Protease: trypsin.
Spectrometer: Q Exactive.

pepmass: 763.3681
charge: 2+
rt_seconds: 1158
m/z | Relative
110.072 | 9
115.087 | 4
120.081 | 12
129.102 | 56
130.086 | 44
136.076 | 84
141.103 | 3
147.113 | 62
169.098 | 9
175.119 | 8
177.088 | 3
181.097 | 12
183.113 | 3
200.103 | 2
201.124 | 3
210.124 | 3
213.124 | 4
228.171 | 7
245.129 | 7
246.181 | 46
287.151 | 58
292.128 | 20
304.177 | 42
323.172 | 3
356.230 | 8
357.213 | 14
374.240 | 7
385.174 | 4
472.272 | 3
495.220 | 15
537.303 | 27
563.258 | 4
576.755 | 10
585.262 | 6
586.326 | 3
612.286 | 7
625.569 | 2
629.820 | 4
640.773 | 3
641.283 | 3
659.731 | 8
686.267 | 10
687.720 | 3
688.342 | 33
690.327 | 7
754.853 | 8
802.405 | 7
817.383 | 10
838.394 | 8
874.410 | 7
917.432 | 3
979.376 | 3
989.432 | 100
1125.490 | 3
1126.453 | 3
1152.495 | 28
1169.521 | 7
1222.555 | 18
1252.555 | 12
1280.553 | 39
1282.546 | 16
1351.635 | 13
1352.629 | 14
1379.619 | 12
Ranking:
- FRPGTEEGDYQVK, 45%
- FRPATDEGDYQVK, 45%
Another sequence also explains some of the peaks.
Precursor neutral mass: 1524.722 Da
Ions assigned (top candidate):
mz,ion
120.081,immonium F
129.102,y1-H2O
130.086,y1-NH3
136.076,immonium Y
147.113,y1
228.171,y2-H2O
246.181,y2
287.151,b2-NH3
292.128,YQ internal
304.177,b2
356.230,y3-H2O
357.213,y3-NH3
374.240,y3
385.174,PGTE internal
495.220,b9^2
537.303,y4
563.258,y10^2
576.755,b10^2
688.342,b6
754.853,p-NH3^2
817.383,b7
838.394,y7
874.410,b8
989.432,b9
1152.495,b10
1222.555,y11
1252.555,a11
1280.553,b11
1351.635,a12
1352.629,a12+i
1379.619,b12